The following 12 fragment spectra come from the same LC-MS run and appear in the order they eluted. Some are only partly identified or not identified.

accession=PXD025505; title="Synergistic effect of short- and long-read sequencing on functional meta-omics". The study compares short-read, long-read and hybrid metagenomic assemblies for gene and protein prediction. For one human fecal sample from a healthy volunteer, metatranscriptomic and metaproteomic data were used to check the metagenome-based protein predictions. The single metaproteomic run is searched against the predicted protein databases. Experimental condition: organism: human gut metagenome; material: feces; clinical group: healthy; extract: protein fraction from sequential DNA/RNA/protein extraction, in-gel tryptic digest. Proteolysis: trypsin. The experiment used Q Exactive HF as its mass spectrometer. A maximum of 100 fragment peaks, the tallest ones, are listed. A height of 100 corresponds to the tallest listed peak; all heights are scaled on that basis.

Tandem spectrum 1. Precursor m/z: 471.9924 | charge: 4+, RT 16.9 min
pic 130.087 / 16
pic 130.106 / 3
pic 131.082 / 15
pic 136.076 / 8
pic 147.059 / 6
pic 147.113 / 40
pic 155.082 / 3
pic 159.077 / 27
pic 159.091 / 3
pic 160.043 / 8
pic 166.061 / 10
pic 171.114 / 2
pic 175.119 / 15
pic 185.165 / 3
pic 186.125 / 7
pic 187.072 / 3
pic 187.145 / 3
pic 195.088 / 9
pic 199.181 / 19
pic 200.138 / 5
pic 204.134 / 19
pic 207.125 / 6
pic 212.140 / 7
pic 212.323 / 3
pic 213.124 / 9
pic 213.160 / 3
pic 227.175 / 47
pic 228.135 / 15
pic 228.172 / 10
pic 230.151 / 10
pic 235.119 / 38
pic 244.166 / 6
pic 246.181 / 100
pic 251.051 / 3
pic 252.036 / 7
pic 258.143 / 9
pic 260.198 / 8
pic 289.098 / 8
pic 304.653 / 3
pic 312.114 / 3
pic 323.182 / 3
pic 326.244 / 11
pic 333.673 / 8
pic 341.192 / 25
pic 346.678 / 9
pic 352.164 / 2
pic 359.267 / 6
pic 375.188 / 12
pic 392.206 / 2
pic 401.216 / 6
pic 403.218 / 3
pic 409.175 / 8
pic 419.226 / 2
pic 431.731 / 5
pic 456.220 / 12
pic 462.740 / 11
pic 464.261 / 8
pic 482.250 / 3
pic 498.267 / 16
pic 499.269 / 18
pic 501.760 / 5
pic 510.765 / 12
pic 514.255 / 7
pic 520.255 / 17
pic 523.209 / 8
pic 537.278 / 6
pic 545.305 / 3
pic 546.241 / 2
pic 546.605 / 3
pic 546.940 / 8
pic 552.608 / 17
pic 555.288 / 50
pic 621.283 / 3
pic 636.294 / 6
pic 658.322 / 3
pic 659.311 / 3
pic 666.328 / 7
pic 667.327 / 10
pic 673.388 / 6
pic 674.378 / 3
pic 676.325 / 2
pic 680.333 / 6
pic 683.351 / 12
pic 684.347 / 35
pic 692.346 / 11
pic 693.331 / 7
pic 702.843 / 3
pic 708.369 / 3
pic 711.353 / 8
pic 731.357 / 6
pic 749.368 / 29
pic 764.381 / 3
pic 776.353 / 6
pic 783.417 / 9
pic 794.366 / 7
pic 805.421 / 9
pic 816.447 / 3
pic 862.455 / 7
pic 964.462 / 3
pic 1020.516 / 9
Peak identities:
130.087 → y1-NH3
147.113 → y1
186.125 → y2-H2O
204.134 → y2
212.140 → b2-H2O
213.124 → b2-NH3
230.151 → b2
323.182 → y3-H2O
341.192 → y3
346.678 → y6++
352.164 → internal HVD
375.188 → y7++
431.731 → y8++
456.220 → y4
464.261 → b4
482.250 → y9++
501.760 → y10-H2O++
510.765 → y10++
520.255 → y14+++
523.209 → internal PHC(+71.04)N
537.278 → y5-H2O
552.608 → y15+++
555.288 → y5
621.283 → b5-NH3
636.294 → internal PHC(+71.04)NI
692.346 → y6
702.843 → y13-NH3++
711.353 → y13++
731.357 → y7-H2O
749.368 → y7
764.381 → b14-NH3++
862.455 → y8
1020.516 → y10
Likeliest peptide: TKPHC(+71.04)NIGTIGHVDHGK
Confidence: 0.75

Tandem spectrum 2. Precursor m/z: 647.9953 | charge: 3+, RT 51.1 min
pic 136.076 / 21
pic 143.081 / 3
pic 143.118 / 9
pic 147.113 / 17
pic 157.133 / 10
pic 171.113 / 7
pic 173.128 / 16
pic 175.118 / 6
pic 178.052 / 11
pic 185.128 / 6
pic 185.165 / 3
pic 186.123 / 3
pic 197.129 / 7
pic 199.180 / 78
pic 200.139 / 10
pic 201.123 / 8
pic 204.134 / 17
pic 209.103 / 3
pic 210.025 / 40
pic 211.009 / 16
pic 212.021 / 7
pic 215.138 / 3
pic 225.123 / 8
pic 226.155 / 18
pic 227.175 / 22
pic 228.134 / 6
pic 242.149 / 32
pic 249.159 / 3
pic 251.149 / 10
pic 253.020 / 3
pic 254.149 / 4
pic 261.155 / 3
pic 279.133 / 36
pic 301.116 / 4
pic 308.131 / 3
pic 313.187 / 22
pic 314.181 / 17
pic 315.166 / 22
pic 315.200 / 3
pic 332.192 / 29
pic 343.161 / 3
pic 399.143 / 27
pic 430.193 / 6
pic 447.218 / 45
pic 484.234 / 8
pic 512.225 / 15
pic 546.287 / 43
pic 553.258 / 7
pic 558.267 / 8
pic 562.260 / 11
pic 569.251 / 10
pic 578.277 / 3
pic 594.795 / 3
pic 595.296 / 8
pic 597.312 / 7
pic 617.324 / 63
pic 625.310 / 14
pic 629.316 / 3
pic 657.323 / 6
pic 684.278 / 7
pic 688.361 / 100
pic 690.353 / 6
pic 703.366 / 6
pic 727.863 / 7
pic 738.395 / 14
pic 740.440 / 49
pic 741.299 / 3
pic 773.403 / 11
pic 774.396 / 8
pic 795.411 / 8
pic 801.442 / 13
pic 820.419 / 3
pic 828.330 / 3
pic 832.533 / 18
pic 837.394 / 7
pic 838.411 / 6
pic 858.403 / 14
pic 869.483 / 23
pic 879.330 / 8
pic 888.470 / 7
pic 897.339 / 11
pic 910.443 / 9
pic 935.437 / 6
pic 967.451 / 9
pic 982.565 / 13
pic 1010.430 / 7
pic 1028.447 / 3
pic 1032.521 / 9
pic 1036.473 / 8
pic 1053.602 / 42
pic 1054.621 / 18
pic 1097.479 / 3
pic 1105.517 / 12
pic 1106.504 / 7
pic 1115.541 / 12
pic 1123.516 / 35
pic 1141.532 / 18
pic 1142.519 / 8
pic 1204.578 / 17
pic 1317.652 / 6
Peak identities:
143.081 → internal AA
143.118 → internal LG-CO
147.113 → y1
157.133 → internal IA-CO
171.113 → internal LG
173.128 → internal SI-CO
185.128 → internal IA
186.123 → y2-H2O
197.129 → internal IT-H2O
199.180 → a2
201.123 → internal SI
204.134 → y2
215.138 → internal IT
227.175 → b2
242.149 → internal AAV
251.149 → internal HL
301.116 → internal DQG
314.181 → y3-H2O
315.166 → y3-NH3
332.192 → y3
343.161 → internal VDQ
399.143 → internal TC(+57.02)H
430.193 → y4-NH3
447.218 → y4
484.234 → b9++
512.225 → internal ITC(+57.02)H
546.287 → y5
562.260 → b11-H2O++
597.312 → a5
617.324 → y6
625.310 → b5
688.361 → y7
727.863 → y15++
738.395 → b6
795.411 → b7
801.442 → y8
858.403 → y17++
888.470 → y9
910.443 → b8
1032.521 → y11
1123.516 → b11-H2O
1141.532 → b11
1204.578 → y13
1317.652 → y14
Likeliest peptide: LITC(+57.02)HLGN(+0.98)GSSIAAVDQGK
Confidence: 0.99
Share of listed intensity explained: 58%; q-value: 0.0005

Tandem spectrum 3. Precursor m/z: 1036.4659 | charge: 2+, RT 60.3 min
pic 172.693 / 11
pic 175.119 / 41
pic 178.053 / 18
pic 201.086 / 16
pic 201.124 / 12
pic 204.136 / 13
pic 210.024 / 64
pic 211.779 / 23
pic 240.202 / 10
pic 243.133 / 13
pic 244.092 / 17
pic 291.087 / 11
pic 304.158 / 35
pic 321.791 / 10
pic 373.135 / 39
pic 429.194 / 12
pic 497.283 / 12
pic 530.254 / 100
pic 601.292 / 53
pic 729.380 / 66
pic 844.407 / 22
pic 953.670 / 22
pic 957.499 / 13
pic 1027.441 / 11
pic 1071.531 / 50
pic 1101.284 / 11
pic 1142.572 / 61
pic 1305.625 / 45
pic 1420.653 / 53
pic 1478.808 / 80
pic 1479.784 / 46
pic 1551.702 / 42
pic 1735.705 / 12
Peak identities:
175.119 → y1
201.086 → internal AE
244.092 → b3
304.158 → y2
373.135 → b4
530.254 → y4
601.292 → y5
729.380 → y6
844.407 → y7
957.499 → y8
1027.441 → precursor-NH3++
1071.531 → y9
1142.572 → y10
1305.625 → y11
1420.653 → y12
1551.702 → y13
Likeliest peptide: GDAEFMDYANIDKAPEER via the M+1 peak
Confidence: 0.99
Share of listed intensity explained: 64%; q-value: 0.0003

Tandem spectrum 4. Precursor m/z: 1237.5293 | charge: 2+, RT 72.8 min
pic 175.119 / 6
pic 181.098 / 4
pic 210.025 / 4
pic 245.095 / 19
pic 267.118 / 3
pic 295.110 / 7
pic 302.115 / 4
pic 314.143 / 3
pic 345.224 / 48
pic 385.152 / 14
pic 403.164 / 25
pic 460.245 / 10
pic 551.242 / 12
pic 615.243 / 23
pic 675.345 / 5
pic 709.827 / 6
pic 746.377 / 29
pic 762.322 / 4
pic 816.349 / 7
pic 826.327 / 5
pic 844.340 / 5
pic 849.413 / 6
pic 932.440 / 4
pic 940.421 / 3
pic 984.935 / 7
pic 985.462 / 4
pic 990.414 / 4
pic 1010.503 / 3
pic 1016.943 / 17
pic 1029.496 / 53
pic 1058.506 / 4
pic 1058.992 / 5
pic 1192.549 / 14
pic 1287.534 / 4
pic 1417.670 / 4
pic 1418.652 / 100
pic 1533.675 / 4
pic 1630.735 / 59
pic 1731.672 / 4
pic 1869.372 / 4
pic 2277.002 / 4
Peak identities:
175.119 → y1
245.095 → internal PM(+15.99)
267.118 → a2
295.110 → b2
302.115 → internal PM(+15.99)G
345.224 → y3
403.164 → internal PM(+15.99)GT
460.245 → y4
615.243 → internal PM(+15.99)GTPD
675.345 → y6
709.827 → y13++
746.377 → y7
826.327 → b7-H2O
844.340 → b7
932.440 → y9
1016.943 → y19++
1029.496 → y10
1192.549 → y11
1418.652 → y13
1533.675 → y14
1630.735 → y15
Likeliest peptide: YMFPM(+15.99)GTPDPEYPADASQN(+0.98)GIR
Confidence: 0.98
Share of listed intensity explained: 81%; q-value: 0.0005

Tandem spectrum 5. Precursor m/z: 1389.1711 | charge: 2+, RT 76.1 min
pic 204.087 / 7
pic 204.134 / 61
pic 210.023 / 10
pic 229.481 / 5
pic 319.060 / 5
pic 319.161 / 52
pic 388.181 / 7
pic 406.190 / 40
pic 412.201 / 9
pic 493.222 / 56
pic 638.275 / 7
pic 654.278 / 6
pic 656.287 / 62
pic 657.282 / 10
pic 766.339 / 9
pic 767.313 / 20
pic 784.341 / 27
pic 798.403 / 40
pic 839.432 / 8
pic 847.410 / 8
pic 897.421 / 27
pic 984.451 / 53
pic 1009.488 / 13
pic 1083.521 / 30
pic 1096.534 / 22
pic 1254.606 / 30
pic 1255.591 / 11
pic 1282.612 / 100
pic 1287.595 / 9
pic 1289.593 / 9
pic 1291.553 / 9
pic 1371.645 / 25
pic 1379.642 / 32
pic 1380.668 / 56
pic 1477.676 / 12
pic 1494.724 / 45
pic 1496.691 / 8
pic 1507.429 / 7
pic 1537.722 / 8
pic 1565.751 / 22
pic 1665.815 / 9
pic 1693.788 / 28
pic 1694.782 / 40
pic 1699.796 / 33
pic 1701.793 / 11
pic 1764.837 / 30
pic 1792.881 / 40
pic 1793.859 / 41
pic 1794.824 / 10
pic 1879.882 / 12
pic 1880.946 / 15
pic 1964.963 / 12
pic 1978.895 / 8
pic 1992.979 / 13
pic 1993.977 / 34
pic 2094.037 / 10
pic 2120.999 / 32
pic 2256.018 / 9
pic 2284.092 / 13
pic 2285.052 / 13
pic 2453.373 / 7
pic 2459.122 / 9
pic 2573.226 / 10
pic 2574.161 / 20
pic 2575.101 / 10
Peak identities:
204.134 → y2
319.161 → y3
388.181 → y4-H2O
406.190 → y4
493.222 → y5
638.275 → y6-H2O
656.287 → y6
766.339 → y7-H2O
767.313 → y7-NH3
784.341 → y7
798.403 → b8
847.410 → b15++
897.421 → y8
984.451 → y9
1009.488 → b10
1083.521 → y10
1096.534 → b11
1254.606 → a12
1282.612 → b12
1289.593 → y23++
1379.642 → precursor-H2O++
1380.668 → y12-NH3
1477.676 → y13-NH3
1494.724 → y13
1565.751 → b14
1693.788 → b15
1694.782 → b15 M+1
1792.881 → b16
1879.882 → b17
1978.895 → y17
1992.979 → b18
1993.977 → b18 M+1
2120.999 → b19
2284.092 → b20
2573.226 → b23
Likeliest peptide: VVGGEEARPNSWPWQVSLQYSSN(+0.98)GK via the M+1 peak
Confidence: 0.90
Share of listed intensity explained: 74%

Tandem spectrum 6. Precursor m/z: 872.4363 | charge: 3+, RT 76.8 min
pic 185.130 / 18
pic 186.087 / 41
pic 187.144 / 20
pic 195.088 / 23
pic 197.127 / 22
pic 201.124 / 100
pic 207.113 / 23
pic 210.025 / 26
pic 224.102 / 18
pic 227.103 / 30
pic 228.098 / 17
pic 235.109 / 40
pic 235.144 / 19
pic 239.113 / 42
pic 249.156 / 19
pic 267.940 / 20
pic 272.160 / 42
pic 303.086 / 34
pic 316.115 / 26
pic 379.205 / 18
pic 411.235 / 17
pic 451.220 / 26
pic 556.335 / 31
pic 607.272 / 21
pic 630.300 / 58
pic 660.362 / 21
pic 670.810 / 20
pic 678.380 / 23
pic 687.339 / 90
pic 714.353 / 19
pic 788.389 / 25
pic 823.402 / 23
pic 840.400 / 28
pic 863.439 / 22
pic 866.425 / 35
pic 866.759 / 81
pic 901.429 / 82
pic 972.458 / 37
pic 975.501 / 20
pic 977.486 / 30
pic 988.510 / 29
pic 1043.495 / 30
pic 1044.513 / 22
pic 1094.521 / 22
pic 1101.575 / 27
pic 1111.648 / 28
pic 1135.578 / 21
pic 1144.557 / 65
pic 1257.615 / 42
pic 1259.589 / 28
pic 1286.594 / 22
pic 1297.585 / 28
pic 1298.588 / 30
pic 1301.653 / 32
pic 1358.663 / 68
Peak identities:
239.113 → b2
272.160 → internal GTL
451.220 → y7++
630.300 → b12++
840.400 → b8
866.425 → precursor-H2O+++
866.759 → precursor-NH3+++
901.429 → y7
972.458 → y8
1043.495 → y9
1094.521 → b11-H2O
1144.557 → y10
1257.615 → y11
1259.589 → b12
1358.663 → b13
Likeliest peptide: HTC(+57.02)GGTLIASNFVLTAAHC(+57.02)ISNTR(+14.02)
Confidence: 0.35

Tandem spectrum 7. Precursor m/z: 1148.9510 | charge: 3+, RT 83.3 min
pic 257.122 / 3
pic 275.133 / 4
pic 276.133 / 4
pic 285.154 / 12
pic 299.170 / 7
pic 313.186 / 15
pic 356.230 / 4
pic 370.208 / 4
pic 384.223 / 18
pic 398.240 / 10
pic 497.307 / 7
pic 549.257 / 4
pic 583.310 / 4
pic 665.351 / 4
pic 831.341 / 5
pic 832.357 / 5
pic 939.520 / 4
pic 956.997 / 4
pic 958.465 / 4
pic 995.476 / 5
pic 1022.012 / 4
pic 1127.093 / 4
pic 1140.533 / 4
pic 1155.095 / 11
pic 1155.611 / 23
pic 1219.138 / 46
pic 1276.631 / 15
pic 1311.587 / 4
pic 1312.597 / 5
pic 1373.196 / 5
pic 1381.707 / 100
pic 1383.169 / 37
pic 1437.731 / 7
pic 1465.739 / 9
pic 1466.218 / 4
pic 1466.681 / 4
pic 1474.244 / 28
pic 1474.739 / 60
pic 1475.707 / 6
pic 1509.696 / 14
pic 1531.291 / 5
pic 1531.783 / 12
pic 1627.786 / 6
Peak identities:
285.154 → internal VNA
299.170 → internal NAL
313.186 → b3
370.208 → internal ALGQ
384.223 → b4
497.307 → b5
665.351 → b7-NH3
939.520 → y9
956.997 → y17++
1155.095 → y21++
1219.138 → y23++
1276.631 → y24++
1373.196 → y26-NH3++
1381.707 → y26++
1465.739 → y28-NH3++
1474.244 → y28++
1474.739 → y28++ M+1
1531.783 → b16
Likeliest peptide: VVNALGQPIDGAGPIETTEFRPIESPAPGIIER via the M+1 peak
Confidence: 0.75
Next best: VVNALGQ(+0.98)PIDGAGPIETTEFRPIESPAPGIIER (0.10)
The 1 Da shift has two readings: isotope or deamidation.

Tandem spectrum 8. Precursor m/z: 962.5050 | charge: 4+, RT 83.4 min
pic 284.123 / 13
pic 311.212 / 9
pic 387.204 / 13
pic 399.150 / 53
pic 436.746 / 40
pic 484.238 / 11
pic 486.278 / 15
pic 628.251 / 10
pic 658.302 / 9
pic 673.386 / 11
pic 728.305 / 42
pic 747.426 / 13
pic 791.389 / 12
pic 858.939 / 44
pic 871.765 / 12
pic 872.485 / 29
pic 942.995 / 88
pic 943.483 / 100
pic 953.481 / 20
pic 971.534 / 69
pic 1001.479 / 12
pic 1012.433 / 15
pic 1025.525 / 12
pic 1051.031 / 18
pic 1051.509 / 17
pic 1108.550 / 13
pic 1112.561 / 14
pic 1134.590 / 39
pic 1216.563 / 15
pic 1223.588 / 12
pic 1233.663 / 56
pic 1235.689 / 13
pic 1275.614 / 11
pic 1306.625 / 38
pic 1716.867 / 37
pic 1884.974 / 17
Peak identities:
284.123 → internal PAD
399.150 → internal PADD
436.746 → b9++
486.278 → b10++
673.386 → b7
747.426 → y7
858.939 → y16++
872.485 → b9
942.995 → y18++
971.534 → b10
1051.031 → y20++
1233.663 → b12
1306.625 → y25++
1716.867 → y16
1884.974 → y18
Likeliest peptide: KGSITSVQAVYVPADDLTDPAPATTFSHLDATTVLSR via the M+2 peak
Confidence: 0.60

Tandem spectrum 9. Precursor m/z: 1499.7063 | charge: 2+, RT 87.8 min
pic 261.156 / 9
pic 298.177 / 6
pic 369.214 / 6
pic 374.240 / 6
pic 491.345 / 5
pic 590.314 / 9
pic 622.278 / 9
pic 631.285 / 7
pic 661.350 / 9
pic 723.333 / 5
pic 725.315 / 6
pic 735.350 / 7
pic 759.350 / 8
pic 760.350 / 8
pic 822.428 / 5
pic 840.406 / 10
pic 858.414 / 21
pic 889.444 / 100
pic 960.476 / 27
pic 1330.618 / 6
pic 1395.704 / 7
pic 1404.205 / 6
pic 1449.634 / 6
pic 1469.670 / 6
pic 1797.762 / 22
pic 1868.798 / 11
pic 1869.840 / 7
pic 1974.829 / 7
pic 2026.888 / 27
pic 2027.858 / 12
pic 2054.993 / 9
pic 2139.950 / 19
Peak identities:
261.156 → y2
298.177 → b3-H2O
369.214 → b4-H2O
374.240 → y3
590.314 → y5
631.285 → b6
661.350 → y6
759.350 → b7
760.350 → b7 M+1
840.406 → b8-H2O
858.414 → b8
889.444 → y8
960.476 → y9
1330.618 → y12-H2O
1797.762 → y16
1868.798 → y17
2026.888 → y19
2139.950 → y20
Likeliest peptide: TLTAEDQVISAASC(+57.02)TTN(+0.98)C(+57.02)LAPMADTLNK via the M+1 peak
Confidence: 0.90
Share of listed intensity explained: 76%

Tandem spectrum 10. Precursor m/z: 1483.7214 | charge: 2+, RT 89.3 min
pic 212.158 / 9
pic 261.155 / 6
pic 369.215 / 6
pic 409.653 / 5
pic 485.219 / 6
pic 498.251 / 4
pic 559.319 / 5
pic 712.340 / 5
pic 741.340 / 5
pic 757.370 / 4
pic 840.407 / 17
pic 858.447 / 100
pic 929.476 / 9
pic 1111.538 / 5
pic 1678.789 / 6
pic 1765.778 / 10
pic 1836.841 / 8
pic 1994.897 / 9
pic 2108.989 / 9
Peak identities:
261.155 → y2
369.215 → b4-H2O
485.219 → internal PMANA
498.251 → b5-H2O
559.319 → y5
741.340 → b7-H2O
840.407 → b8-H2O
858.447 → y8
929.476 → y9
1678.789 → y15
1765.778 → y16
1836.841 → y17
1994.897 → y19
Likeliest peptide: TLTAEDQVISAASC(+57.02)TTNC(+57.02)LAPMANALNK via the M+1 peak
Confidence: 0.90
Share of listed intensity explained: 84%; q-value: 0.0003

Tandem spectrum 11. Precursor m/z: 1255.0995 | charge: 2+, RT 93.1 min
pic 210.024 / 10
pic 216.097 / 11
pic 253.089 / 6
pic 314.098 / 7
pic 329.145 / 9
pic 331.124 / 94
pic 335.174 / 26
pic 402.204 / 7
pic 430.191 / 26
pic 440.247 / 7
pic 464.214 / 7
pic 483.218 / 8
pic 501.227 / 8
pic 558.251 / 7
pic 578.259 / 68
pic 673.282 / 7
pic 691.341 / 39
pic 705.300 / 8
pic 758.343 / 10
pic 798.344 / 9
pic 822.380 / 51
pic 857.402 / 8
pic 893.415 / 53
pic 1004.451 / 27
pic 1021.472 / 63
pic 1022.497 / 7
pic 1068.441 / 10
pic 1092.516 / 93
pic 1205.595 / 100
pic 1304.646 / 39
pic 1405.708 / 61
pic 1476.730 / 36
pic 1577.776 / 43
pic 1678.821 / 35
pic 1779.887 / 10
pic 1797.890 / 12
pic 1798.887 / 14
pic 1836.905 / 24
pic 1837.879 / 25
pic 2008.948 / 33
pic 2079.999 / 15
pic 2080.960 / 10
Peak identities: no assignments
Likeliest peptide: unknown

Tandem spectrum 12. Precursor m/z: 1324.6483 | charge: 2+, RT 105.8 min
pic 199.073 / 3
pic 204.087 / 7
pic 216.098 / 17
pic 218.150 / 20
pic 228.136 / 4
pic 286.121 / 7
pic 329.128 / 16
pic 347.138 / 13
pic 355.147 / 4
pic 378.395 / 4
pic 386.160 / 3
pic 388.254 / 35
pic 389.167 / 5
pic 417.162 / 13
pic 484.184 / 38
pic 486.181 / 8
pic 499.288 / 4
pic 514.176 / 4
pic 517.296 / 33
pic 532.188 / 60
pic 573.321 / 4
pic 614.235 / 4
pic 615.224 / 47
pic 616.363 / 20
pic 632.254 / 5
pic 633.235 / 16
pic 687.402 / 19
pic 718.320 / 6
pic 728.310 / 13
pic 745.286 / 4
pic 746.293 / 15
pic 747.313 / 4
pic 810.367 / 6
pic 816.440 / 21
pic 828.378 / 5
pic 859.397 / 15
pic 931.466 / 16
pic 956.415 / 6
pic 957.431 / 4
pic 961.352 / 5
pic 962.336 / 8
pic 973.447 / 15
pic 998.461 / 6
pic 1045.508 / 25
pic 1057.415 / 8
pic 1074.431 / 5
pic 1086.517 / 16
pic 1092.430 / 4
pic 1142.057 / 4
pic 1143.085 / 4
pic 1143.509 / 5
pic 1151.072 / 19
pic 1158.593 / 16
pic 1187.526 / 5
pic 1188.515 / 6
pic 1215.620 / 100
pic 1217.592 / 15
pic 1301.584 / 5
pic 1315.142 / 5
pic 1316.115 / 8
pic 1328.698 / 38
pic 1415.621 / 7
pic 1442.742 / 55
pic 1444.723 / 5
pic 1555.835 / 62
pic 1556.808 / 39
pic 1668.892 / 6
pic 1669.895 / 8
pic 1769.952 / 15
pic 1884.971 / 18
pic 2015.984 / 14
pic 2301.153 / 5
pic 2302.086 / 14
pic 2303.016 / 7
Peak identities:
199.073 → b2-NH3
216.098 → b2
218.150 → y2
286.121 → internal MPG
329.128 → b3-H2O
347.138 → b3
388.254 → y4
417.162 → internal MPGM
484.184 → b5-NH3
499.288 → y5-H2O
517.296 → y5
532.188 → internal PGMMD
614.235 → b6-H2O
615.224 → b6-NH3
616.363 → y6
632.254 → b6
633.235 → internal PGMMDT
687.402 → y7
745.286 → b7-H2O
746.293 → b7-H2O M+1
816.440 → y8
931.466 → y9
961.352 → b9-H2O
962.336 → b9-NH3
1045.508 → y10
1074.431 → b10-H2O
1142.057 → y22-H2O++
1151.072 → y22++
1158.593 → y11
1187.526 → b11-H2O
1188.515 → b11-NH3
1215.620 → y12
1301.584 → b12-H2O
1315.142 → precursor-H2O++
1328.698 → y13
1415.621 → b13-NH3
1442.742 → y14
1555.835 → y15
1668.892 → y16
1669.895 → y16 M+1
1769.952 → y17
1884.971 → y18
2301.153 → y22
Likeliest peptide: QSMPGMMDTILNLGLNDEAVEGLAK via the M+1 peak
Confidence: 0.99
Share of listed intensity explained: 76%; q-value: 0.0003